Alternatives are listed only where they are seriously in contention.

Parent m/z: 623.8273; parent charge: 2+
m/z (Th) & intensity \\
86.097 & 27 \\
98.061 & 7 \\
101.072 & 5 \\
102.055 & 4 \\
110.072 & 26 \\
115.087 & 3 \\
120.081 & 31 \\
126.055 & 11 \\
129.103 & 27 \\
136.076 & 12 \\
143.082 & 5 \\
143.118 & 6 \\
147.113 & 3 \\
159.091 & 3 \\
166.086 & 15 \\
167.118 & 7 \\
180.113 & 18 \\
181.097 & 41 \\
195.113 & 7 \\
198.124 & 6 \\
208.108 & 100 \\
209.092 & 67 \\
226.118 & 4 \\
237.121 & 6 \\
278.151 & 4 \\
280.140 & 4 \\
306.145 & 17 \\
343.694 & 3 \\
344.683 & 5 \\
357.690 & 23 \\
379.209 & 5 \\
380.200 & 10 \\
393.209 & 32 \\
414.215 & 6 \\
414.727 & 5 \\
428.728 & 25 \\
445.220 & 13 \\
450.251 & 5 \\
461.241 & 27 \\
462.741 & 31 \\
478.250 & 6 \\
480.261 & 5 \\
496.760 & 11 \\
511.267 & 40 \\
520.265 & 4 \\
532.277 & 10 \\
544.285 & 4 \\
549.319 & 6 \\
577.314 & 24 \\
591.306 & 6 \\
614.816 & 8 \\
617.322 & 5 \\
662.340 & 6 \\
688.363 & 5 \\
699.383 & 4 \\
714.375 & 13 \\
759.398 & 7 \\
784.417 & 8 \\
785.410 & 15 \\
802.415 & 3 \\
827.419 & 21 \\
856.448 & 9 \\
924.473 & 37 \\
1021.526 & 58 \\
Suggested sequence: QPPPPWVHAAF
Probability correct: 0.99
PTMs: none
Calculated mass: 1245.6295 Da
Explained intensity: 67%
Protein: Neurofascin (NFASC, O94856)
Protein positions: 4-14
Organism: Homo sapiens
What each peak is: 166.086: y1; 237.121: y2; 445.220: y4; 544.285: y5; 827.419: y7; 414.215: y7^2+; 924.473: y8; 462.741: y8^2+; 1021.526: y9; 511.267: y9^2+; 226.118: b2; 802.415: b7; 208.108: b2-H2O; 209.092: b2-NH3; 306.145: b3-NH3; 784.417: b7-H2O; 461.241: b8-H2O^2+; 496.760: b9-H2O^2+; 532.277: b10-H2O^2+; 101.072: a1; 198.124: a2; 614.816: prec-H2O^2+; 115.087: int(AA-CO); 143.082: int(AA); 167.118: int(PP-CO); 195.113: int(PP); 280.140: int(HAA); 379.209: int(VHAA); 480.261: int(PPWV); 520.265: int(PWVH); 577.314: int(PPPWV); 591.306: int(PWVHA); 617.322: int(PPWVH); 662.340: int(PWVHAA); 714.375: int(PPPWVH); 110.072: imm. H; 120.081: imm. F; 159.091: imm. W

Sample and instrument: The sample analysed here came from Homo sapiens. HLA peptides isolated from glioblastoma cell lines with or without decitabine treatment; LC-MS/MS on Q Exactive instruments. Conditions of this sample: material: glioblastoma cell line cells. Fragmentation type: HCD.